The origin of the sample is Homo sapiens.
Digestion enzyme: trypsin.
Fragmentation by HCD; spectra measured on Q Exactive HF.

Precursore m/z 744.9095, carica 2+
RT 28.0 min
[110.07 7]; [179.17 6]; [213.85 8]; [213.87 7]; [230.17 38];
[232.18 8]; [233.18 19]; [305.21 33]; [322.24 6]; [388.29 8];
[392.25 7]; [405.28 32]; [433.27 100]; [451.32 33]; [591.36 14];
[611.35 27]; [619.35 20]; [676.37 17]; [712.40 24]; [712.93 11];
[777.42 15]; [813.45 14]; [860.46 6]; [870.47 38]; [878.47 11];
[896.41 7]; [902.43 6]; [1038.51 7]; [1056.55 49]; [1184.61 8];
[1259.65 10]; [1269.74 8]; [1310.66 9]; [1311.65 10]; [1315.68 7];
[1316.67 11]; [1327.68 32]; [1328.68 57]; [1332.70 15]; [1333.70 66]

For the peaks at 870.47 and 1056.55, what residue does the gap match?
Delta = 186.08; match: tryptophan (W) (residue mass 186.08).

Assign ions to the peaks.
433.27 = b1, 1056.55 = y6, 870.47 = y5, 451.32 = y1, 305.21 = intact tag, 405.28 = a1, 611.35 = y2, 712.40 = y3, 619.35 = b2, 676.37 = b3, 777.42 = b4, 591.36 = a2, 813.45 = y4, 878.47 = b5, 860.46 = b5-H2O

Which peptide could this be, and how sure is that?
- [TMTpro]-QWGTTC[Carbamidomethyl]K[TMTpro], high

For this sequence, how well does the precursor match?
-0.5 ppm, based on a calculated m/z of 744.9099.

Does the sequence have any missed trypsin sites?
There are none.

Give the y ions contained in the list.
y1, y2, y3, y4, y5 and y6.

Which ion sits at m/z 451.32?
Ion y1 is the peak at m/z 451.32: the last residue (K), charge 1+.